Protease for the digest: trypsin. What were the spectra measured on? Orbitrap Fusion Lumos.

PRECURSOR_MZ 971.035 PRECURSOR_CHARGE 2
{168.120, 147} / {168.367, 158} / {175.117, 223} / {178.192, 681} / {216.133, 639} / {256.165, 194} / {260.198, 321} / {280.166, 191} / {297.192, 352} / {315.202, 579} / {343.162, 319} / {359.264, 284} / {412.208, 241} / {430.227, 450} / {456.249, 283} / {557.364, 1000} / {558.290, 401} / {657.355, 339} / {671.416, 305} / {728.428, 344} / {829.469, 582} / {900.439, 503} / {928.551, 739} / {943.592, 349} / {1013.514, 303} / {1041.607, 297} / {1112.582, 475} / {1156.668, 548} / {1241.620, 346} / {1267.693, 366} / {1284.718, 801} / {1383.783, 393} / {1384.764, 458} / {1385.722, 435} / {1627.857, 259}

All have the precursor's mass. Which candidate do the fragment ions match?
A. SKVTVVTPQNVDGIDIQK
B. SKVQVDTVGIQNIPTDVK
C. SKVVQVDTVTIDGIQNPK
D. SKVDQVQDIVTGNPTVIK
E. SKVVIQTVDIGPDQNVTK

D = SKVDQVQDIVTGNPTVIK.

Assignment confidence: near certain, 99%
Matched peaks: 216.133 b2; 260.198 y2; 297.192 b3-H2O; 315.202 b3; 343.162 int VDQ; 359.264 y3; 430.227 b4; 557.364 y5; 558.290 b5; 657.355 b6; 671.416 y6; 728.428 y7; 829.469 y8; 900.439 b8; 928.551 y9; 1013.514 b9; 1112.582 b10; 1156.668 y11; 1267.693 y12-NH3; 1284.718 y12; 1383.783 y13